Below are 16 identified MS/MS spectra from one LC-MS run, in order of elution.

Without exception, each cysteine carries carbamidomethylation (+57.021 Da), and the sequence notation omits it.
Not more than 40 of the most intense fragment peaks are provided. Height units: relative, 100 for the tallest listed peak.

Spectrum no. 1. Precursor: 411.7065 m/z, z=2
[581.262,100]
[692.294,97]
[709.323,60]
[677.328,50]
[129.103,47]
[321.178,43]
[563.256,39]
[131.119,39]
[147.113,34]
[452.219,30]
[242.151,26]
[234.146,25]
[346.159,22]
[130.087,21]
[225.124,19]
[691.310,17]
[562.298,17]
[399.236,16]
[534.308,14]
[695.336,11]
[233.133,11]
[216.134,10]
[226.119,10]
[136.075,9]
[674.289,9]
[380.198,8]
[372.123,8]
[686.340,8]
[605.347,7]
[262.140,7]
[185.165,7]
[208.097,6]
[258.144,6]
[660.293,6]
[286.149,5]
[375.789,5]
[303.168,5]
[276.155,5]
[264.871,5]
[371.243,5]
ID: LQEMSSK
Posterior probability: 99%
Protein: Fatty acid synthase (Fasn, P19096)
Annotated peaks: y1-H2O at 129.103 | y1-NH3 at 130.087 | y1 at 147.113 | y2-H2O at 216.134 | b2-NH3 at 225.124 | y2 at 234.146 | b2 at 242.151 | y3-H2O at 303.168 | y3 at 321.178 | y6-H2O^2 at 346.159 | y4 at 452.219 | y5-H2O at 563.256 | y5 at 581.262 | y6-H2O at 691.310 | y6-NH3 at 692.294 | y6 at 709.323

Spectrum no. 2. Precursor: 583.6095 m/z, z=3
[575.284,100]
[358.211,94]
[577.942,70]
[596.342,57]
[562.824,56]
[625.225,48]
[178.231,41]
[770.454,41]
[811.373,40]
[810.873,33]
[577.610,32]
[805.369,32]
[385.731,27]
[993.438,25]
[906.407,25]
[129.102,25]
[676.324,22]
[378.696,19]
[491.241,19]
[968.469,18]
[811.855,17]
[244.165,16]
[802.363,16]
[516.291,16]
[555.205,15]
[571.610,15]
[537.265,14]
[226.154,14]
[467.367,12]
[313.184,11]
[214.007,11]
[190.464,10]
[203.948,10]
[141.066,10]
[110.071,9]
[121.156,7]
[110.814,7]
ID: KGFQASHSTECGGQVR
Posterior probability: 90%
Protein: Bone morphogenetic protein 1 (Bmp1, P98063)
Annotated peaks: immonium H at 110.071 | b7^2 at 378.696 | y5 at 516.291 | b10^2 at 537.265 | prec-H2O^3 at 577.610 | prec-NH3^3 at 577.942 | y6 at 676.324 | y15-NH3^2 at 802.363 | y7 at 805.369 | y15^2 at 810.873 | y15^2 iso1 at 811.373 | y8 at 906.407 | y9 at 993.438

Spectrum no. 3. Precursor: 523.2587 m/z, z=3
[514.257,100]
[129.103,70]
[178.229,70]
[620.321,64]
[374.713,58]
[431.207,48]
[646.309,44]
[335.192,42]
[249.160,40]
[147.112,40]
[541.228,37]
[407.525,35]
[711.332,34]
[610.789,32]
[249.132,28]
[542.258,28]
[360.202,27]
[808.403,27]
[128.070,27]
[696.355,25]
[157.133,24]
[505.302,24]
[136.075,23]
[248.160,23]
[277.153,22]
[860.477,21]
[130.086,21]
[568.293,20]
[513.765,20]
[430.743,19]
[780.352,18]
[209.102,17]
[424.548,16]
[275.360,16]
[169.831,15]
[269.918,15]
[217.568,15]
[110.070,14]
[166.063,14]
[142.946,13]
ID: YLAHGCVAQAHGQR
Posterior probability: 99%
Protein: Protein dispatched homolog 2 (Disp2, Q8CIP5)
Annotated peaks: immonium H at 110.070 | immonium Y at 136.075 | y4^2 at 249.132 | a2 at 249.160 | b2 at 277.153 | y3 at 360.202 | y11^3 at 407.525 | y12^3 at 431.207 | y10^2 at 542.258 | y5 at 568.293 | y11^2 at 610.789 | y12^2 at 646.309 | y6 at 696.355

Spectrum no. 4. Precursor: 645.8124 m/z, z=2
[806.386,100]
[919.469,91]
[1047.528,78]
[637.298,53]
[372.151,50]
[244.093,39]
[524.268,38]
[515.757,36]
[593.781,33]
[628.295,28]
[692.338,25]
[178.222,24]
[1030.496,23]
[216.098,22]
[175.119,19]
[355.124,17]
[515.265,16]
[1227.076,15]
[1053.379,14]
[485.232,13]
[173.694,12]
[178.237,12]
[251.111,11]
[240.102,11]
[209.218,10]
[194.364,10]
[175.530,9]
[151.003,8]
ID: NEQINEEMKR
Posterior probability: 99%
Protein: Secretogranin-2 (Scg2, Q03517)
Annotated peaks: y1 at 175.119 | a2 at 216.098 | b2 at 244.093 | b3-NH3 at 355.124 | b3 at 372.151 | b4 at 485.232 | y8-H2O^2 at 515.265 | y8-NH3^2 at 515.757 | y8^2 at 524.268 | prec-NH3^2 at 637.298 | y5 at 692.338 | y6 at 806.386 | y7 at 919.469 | y8-NH3 at 1030.496 | y8 at 1047.528

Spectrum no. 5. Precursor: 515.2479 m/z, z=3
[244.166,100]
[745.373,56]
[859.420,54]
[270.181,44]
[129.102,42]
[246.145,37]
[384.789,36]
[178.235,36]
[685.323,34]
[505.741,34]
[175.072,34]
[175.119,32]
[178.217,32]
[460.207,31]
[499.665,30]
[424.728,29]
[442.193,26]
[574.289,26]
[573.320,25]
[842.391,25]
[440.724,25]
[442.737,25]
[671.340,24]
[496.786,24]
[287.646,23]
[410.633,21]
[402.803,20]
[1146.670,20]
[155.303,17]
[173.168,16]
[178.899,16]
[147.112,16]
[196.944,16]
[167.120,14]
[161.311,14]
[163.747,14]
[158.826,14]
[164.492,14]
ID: DSKEPQNGDSELPK
Posterior probability: 99%
Protein: Heat shock 70 kDa protein 13 (Hspa13, Q8BM72)
Annotated peaks: y1-H2O at 129.102 | y1 at 147.112 | a2 at 175.072 | y2 at 244.166 | b4-H2O at 442.193 | b4 at 460.207 | y5 at 573.320 | y12^2 at 671.340 | b6 at 685.323 | y7 at 745.373 | y8-NH3 at 842.391 | y8 at 859.420

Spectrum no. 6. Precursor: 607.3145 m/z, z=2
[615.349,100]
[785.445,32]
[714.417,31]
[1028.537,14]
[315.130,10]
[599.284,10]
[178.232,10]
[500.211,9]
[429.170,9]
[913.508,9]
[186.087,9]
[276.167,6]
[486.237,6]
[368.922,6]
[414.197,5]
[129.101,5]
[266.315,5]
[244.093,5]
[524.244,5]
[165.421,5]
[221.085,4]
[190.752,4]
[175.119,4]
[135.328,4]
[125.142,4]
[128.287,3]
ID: ANDQAVPIETR
Posterior probability: 99%
Protein: Protocadherin Fat 4 (Fat4, Q2PZL6)
Annotated peaks: y1 at 175.119 | b2 at 186.087 | int. DQ at 244.093 | y2 at 276.167 | int. DQA at 315.130 | int. DQAV at 414.197 | b4 at 429.170 | b5 at 500.211 | b6 at 599.284 | y5 at 615.349 | y6 at 714.417 | y7 at 785.445 | y8 at 913.508 | y9 at 1028.537

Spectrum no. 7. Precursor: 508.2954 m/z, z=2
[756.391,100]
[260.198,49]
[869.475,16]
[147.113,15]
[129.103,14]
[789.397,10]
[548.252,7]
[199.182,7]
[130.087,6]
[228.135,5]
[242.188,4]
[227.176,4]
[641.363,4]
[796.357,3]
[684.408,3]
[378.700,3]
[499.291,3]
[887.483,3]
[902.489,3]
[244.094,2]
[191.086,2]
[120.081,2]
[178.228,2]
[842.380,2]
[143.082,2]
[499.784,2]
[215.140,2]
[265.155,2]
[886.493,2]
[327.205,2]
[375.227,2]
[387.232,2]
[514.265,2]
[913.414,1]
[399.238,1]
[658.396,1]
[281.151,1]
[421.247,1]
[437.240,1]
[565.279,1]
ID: LERLEDLK
Posterior probability: 99%
Annotated peaks: y1-H2O at 129.103 | y1-NH3 at 130.087 | y1 at 147.113 | a2 at 215.140 | y2-H2O at 242.188 | y2 at 260.198 | y3 at 375.227 | b6^2 at 378.700 | y6^2 at 387.232 | b3 at 399.238 | prec-H2O^2 at 499.291 | prec-NH3^2 at 499.784 | int. RLED at 514.265 | b5 at 641.363 | b6 at 756.391 | b7 at 869.475 | y7 at 902.489

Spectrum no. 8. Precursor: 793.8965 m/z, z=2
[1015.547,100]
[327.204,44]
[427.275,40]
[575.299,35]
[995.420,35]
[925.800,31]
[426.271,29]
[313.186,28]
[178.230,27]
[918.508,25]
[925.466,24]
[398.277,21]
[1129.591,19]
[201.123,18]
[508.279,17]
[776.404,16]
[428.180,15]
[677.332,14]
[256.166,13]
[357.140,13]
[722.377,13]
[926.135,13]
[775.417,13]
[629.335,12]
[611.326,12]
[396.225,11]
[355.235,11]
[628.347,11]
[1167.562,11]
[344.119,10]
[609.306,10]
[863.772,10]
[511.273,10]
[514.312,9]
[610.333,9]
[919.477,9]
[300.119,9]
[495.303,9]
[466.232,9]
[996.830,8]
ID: DINDNPPVFPTTEK
Posterior probability: 90%
Protein: Protocadherin alpha-10 (Pcdha10, Q91Y20)
Annotated peaks: a2 at 201.123 | int. NDN at 344.119 | y9^2 at 508.279 | y5 at 575.299 | y6 at 722.377 | y8 at 918.508 | y9 at 1015.547 | y10 at 1129.591

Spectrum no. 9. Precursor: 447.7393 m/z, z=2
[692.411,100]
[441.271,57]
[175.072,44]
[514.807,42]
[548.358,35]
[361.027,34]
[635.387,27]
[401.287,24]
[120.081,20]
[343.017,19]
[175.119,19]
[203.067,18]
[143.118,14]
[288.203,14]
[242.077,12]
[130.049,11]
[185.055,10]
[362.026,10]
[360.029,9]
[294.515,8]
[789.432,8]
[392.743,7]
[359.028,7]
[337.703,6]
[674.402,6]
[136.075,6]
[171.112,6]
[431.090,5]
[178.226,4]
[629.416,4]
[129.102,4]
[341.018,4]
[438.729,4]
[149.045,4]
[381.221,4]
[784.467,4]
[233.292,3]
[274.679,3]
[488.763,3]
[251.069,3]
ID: DSGSFLLR
Posterior probability: 99%
Protein: Divergent protein kinase domain 2A (Dipk2a, Q3USZ8)
Annotated peaks: immonium F at 120.081 | a2 at 175.072 | y1 at 175.119 | b2-H2O at 185.055 | b2 at 203.067 | b3-H2O at 242.077 | y4^2 at 274.679 | y2 at 288.203 | y6-H2O^2 at 337.703 | y7-H2O^2 at 381.221 | y3 at 401.287 | prec-H2O^2 at 438.729 | y4 at 548.358 | y5 at 635.387 | y6-H2O at 674.402 | y6 at 692.411

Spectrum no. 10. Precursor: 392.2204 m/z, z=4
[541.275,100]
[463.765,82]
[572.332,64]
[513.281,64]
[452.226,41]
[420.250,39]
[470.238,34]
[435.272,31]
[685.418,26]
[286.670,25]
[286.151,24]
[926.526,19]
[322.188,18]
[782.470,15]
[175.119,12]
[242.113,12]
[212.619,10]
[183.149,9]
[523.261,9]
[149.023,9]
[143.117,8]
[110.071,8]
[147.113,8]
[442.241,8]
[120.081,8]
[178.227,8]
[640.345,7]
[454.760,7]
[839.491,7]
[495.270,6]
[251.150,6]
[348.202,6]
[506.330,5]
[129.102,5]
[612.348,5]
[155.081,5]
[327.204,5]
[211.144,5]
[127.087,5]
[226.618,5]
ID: REPSAVSGPLHLFR
Posterior probability: 99%
Annotated peaks: immonium H at 110.071 | immonium F at 120.081 | int. GP-CO at 127.087 | int. GP at 155.081 | y1 at 175.119 | int. PL-CO at 183.149 | int. PL at 211.144 | b4-H2O^2 at 226.618 | int. SGP at 242.113 | int. LH at 251.150 | b2 at 286.151 | y4^2 at 286.670 | y2 at 322.188 | int. PLH at 348.202 | y7^2 at 420.250 | y3 at 435.272 | a4 at 442.241 | b4-H2O at 452.226 | y8-H2O^2 at 454.760 | y8^2 at 463.765 | b4 at 470.238 | a5 at 513.281 | b5-H2O at 523.261 | b5 at 541.275 | y4 at 572.332 | a6 at 612.348 | b6 at 640.345 | y5 at 685.418 | y6 at 782.470 | y7 at 839.491 | y8 at 926.526

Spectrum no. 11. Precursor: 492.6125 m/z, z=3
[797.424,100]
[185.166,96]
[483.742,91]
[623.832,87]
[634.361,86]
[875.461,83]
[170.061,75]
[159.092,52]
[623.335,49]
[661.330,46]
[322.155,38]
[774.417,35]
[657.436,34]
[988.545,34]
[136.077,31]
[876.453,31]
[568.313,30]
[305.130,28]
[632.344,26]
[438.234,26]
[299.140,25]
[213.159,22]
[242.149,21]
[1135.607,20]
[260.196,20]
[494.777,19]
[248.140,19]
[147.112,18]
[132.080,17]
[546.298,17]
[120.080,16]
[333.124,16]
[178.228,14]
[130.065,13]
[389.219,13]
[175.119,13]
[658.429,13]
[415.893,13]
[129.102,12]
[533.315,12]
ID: VIQFITIDENKR
Posterior probability: 99%
Protein: Interleukin-1 receptor type 1 (Il1r1, P13504)
Annotated peaks: immonium F at 120.080 | y1 at 175.119 | a2 at 185.166 | b2 at 213.159 | int. IQ at 242.149 | y5-H2O^2 at 322.155 | int. IQF at 389.219 | y7^2 at 438.234 | y8^2 at 494.777 | y4 at 546.298 | y9^2 at 568.313 | y10-H2O^2 at 623.335 | y10-NH3^2 at 623.832 | y10^2 at 632.344 | y5 at 661.330 | y6 at 774.417 | y7 at 875.461 | y8 at 988.545 | y9 at 1135.607

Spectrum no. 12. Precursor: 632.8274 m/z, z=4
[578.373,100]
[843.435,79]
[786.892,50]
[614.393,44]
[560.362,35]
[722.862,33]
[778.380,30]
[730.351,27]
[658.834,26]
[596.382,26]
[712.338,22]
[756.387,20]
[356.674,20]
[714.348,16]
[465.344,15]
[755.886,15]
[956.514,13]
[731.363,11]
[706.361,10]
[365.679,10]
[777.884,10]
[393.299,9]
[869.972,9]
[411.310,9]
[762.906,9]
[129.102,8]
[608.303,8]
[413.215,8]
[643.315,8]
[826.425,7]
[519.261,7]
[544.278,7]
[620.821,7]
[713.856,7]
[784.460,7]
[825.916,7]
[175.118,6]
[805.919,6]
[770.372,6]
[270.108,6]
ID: RETAGQSLLQQTQMGDIWPGRR
Posterior probability: 99%
Protein: Synaptotagmin-like protein 4 (Sytl4, Q9R0Q1)
Annotated peaks: y1 at 175.118 | b7-H2O^2 at 356.674 | b7^2 at 365.679 | b8-H2O^2 at 413.215 | y9^2 at 544.278 | y10^2 at 608.303 | b6 at 643.315 | y11^2 at 658.834 | b7-H2O at 712.338 | y12-H2O^2 at 713.856 | y12-NH3^2 at 714.348 | y12^2 at 722.862 | b7 at 730.351 | b14-H2O^2 at 777.884 | b14-NH3^2 at 778.380 | y6 at 784.460 | b14^2 at 786.892 | b8 at 843.435 | b9 at 956.514

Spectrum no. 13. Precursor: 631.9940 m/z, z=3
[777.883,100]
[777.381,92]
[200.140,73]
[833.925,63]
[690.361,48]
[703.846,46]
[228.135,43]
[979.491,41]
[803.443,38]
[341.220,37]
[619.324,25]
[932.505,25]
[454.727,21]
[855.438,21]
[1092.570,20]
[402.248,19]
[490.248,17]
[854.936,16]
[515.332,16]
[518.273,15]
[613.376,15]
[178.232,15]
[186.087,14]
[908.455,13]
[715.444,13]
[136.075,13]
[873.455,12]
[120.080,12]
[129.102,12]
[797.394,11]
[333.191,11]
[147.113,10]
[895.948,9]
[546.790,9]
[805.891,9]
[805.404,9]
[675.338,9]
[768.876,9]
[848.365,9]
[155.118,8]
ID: NLLFGSGSWPRPSFSNK
Posterior probability: 90%
Protein: Beta-hexosaminidase subunit alpha (Hexa, P29416)
Annotated peaks: immonium F at 120.080 | y1-H2O at 129.102 | y1 at 147.113 | a2 at 200.140 | b2 at 228.135 | b3 at 341.220 | y12^2 at 675.338 | y13^2 at 703.846 | y14-NH3^2 at 768.876 | y14^2 at 777.381 | y14^2 iso1 at 777.883 | y15^2 at 833.925 | y8 at 932.505
Apparently also in the isolation window: QHVVSVEEALLATGQWK, 3+, precursor 632.34. Ions: y2 at 333.191 | y4 at 518.273 | y5 at 619.324 | y6 at 690.361 | y7 at 803.443 | b8 at 908.455 | b9 at 979.491 | b10 at 1092.570

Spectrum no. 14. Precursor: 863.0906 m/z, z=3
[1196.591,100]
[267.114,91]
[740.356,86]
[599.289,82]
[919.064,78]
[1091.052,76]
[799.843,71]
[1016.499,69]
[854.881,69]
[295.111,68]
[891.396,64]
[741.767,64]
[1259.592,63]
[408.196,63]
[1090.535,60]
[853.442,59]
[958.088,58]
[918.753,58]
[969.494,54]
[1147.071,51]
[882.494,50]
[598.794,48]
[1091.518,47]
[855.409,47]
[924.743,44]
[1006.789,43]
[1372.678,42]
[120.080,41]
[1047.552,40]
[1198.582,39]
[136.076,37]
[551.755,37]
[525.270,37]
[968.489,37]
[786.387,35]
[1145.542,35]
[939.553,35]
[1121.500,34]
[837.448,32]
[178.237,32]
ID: M(+15.99)FLGDNAHLSIINEYLSQSYQK
Posterior probability: 90%
Protein: Ras GTPase-activating-like protein IQGAP1 (Iqgap1, Q9JKF1)
Annotated peaks: immonium F at 120.080 | immonium Y at 136.076 | a2 at 267.114 | b2 at 295.111 | b3 at 408.196 | y4 at 525.270 | b10^2 at 551.755 | b11-H2O^2 at 599.289 | y6 at 740.356 | b14^2 at 786.387 | y7 at 853.442 | y8 at 1016.499 | y19^2 at 1090.535 | y9 at 1145.542 | y20^2 at 1147.071 | y10 at 1259.592 | y11 at 1372.678

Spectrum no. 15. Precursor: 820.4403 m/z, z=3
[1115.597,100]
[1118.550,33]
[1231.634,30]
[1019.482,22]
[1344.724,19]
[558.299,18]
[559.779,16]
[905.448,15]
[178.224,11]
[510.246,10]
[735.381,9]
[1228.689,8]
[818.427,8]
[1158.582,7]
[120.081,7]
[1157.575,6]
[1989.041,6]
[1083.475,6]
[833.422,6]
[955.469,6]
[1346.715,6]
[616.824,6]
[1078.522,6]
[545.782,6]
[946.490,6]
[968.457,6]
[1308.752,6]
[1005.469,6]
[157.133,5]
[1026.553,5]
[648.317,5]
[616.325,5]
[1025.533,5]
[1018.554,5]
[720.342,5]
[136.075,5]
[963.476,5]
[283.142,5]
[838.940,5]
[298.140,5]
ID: FSRDDVIGEVLIPLSGIELSDGK
Posterior probability: 90%
Protein: Synaptotagmin-4 (Syt4, P40749)
Annotated peaks: immonium F at 120.081 | b9^2 at 510.246 | y11^2 at 558.299 | b10^2 at 559.779 | b11^2 at 616.325 | b11^2 iso1 at 616.824 | y6 at 648.317 | b6 at 720.342 | y8 at 818.427 | b7 at 833.422 | y9 at 905.448 | y10 at 1018.554 | b9 at 1019.482 | y20-NH3^2 at 1026.553 | y11 at 1115.597 | b10 at 1118.550 | y12 at 1228.689 | b11 at 1231.634 | b12 at 1344.724

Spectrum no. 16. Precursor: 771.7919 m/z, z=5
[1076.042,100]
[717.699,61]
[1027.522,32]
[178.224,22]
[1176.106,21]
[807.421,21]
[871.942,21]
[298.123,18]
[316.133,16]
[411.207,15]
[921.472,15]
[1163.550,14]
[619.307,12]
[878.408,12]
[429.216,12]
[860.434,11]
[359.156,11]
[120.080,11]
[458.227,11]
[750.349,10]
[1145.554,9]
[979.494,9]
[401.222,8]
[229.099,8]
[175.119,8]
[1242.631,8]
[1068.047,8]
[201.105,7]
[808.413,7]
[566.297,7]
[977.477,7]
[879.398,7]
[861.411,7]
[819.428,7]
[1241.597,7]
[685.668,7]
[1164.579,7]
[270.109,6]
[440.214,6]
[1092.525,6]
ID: GTEAVGSTFLEAIPMSLPPDVEFNRPFLCILYDR
Posterior probability: 90%
Protein: Alpha-1-antiproteinase (SERPINA1, P34955)
Annotated peaks: immonium F at 120.080 | y1 at 175.119 | int. PM-CO at 201.105 | int. PM at 229.099 | b3-H2O at 270.109 | int. PMS-H2O at 298.123 | int. PMS at 316.133 | b4 at 359.156 | y6-H2O^2 at 411.207 | int. IPMS at 429.216 | b5-H2O at 440.214 | b5 at 458.227 | y4 at 566.297 | y17^3 at 717.699 | y12^2 at 807.421 | y21^3 at 860.434 | y13^2 at 871.942 | y14^2 at 921.472 | y16^2 at 1027.522 | y17^2 at 1076.042 | b11 at 1092.525 | b12-H2O at 1145.554 | b12 at 1163.550 | y19^2 at 1176.106

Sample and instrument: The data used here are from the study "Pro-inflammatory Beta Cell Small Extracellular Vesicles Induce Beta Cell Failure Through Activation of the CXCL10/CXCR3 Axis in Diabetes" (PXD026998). organism=Mus musculus. Sample conditions: strain: MIN6; material: small extracellular vesicles from beta cells. The proteins had been digested by trypsin. These are HCD spectra acquired on Orbitrap Fusion Lumos.